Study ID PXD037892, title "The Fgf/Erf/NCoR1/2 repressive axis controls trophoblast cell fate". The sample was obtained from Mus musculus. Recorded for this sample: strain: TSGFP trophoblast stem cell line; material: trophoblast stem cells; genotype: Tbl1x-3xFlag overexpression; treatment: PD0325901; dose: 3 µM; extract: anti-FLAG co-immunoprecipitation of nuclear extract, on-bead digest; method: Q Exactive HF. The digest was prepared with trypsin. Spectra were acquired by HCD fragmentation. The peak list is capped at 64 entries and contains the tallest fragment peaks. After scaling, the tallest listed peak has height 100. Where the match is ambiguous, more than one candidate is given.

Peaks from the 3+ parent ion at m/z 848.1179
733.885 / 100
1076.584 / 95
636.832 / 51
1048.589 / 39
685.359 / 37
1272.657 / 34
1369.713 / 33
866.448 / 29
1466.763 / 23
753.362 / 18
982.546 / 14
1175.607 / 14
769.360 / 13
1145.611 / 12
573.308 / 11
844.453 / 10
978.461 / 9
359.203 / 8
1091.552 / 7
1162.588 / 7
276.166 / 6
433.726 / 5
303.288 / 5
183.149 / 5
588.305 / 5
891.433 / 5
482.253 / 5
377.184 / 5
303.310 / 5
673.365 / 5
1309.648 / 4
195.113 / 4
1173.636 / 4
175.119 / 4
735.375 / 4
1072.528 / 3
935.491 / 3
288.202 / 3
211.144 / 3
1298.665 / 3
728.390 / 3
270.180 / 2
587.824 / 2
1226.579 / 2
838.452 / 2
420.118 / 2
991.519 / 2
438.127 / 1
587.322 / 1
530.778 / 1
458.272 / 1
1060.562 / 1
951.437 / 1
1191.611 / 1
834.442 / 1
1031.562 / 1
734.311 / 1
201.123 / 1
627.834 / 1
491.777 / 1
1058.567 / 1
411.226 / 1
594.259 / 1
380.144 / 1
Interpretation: RNPNAAELPLPPPPSFPTIGAETR [0.90]
Mods: none | Molecular formula: C114H180N32O34 | Calculated monoisotopic mass: 2541.3340 Da | Share of listed intensity explained: 78% | Bond coverage: 10 of 23 | Species: Mus musculus
Annotation: 175.119 y1, 276.166 y2, 844.453 y8, 991.519 y9, 1175.607 y11, 588.305 y11++, 1272.657 y12, 636.832 y12++, 1369.713 y13, 685.359 y13++, 1466.763 y14, 733.885 y14++, 753.362 b7, 377.184 b7++, 866.448 b8, 433.726 b8++, 1076.584 b10, 1173.636 b11, 587.322 b11++, 530.778 y10-H2O++, 1058.567 b10-H2O, 838.452 a8, 1048.589 a10, 183.149 int LP-CO, 195.113 int PP, 211.144 int LP, 411.226 int AELP, 587.824 b11++ 13C
Likely also present: GLVEPVDVVDNADGTQTVNYVPSR (3+), giving 270.180 b3, 359.203 y3, 458.272 y4, 735.375 y6, 834.442 y7, 935.491 y8